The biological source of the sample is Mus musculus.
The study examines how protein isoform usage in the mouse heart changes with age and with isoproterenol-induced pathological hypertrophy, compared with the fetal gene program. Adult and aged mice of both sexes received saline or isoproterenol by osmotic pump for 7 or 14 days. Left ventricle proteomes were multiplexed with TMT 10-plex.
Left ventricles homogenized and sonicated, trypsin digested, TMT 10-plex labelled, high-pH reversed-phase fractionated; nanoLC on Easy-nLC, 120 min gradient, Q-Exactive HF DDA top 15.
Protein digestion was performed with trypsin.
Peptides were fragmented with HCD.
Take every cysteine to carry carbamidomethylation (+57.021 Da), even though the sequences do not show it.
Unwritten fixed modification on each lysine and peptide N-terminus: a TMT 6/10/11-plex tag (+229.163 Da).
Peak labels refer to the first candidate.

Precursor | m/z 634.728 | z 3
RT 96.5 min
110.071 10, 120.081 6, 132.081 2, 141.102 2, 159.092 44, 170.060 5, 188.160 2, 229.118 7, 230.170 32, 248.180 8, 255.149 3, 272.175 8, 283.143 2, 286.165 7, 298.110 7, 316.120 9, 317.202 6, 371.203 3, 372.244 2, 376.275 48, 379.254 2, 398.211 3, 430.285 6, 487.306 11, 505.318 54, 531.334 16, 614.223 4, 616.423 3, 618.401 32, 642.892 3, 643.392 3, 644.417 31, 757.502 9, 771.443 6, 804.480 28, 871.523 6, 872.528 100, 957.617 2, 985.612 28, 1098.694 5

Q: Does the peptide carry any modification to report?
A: The answer is no.

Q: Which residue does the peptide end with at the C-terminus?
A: Lysine, symbol K.

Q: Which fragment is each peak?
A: y1 +K 376.275, y2 +E 505.318, y3 +L 618.401, y4 +W 804.480, b1 +S 317.202, b2 +L 430.285, b3 +T 531.334, b4 +L 644.417, b5 +L 757.502, b6 +D 872.528, b7 +L 985.612, b8 +I 1098.694, y2-H2O 487.306, a4 616.423, a7 957.617, internal LD 229.118, Imm-W 159.092, whole tag 230.170

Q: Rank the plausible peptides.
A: SLTLLDLIWLEK
How sure: confident, 99%